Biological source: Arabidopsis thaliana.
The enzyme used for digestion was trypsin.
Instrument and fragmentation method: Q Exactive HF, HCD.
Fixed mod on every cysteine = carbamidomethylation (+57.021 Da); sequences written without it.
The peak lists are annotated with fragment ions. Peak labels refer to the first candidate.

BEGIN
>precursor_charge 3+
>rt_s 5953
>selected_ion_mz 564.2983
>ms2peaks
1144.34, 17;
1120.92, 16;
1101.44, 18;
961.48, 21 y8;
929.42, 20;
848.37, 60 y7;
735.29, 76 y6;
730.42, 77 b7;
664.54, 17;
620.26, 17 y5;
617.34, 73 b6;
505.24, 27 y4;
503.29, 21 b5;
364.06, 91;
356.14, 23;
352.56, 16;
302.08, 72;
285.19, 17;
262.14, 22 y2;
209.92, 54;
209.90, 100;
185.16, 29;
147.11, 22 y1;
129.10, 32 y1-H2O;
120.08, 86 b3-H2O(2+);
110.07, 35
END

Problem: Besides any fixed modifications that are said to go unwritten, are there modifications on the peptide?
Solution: No.

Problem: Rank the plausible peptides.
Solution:
  KGAVFNLLLDDGWDK - 99%